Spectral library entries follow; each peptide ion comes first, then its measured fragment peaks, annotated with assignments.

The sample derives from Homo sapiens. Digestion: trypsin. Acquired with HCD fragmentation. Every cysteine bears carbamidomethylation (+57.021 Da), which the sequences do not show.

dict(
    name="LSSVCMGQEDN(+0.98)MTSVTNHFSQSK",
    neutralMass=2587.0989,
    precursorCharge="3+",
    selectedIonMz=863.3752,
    ions=[(183.113, 2154, "b2-H2O"), (201.123, 5279, "b2"), (234.144, 1922, "y2"), (252.133, 4930), (270.144, 9381, "b3-H2O"), (369.211, 1878, "b4-H2O"), (449.233, 7112, "y4"), (472.276, 2030), (596.305, 5683, "y5"), (668.263, 1984), (677.278, 2931), (733.370, 3007, "y6"), (736.808, 2194), (741.338, 1925, "y13^2"), (741.838, 5058), (799.353, 5036), (814.354, 2150), (814.840, 2661), (847.405, 2637, "y7"), (848.399, 5649), (865.425, 2464), (948.443, 8659, "y8"), (949.458, 5033), (955.911, 10000, "y17^2"), (1013.431, 1872), (1018.504, 2817), (1021.933, 6132), (1039.999, 2145), (1047.528, 2913, "y9"), (1048.494, 4609), (1089.528, 2752), (1092.925, 2650, "y19-NH3^2"), (1096.536, 2341), (1101.445, 9041, "y19^2"), (1115.476, 2134), (1134.553, 6414, "y10"), (1235.595, 7767, "y11"), (1312.619, 5140), (1313.600, 5391), (1366.645, 4794, "y12")]
)
How sure: high, 95%
Other contenders: LSSVCMGQ(+0.98)EDNMTSVTNHFSQSK [very low, 5%]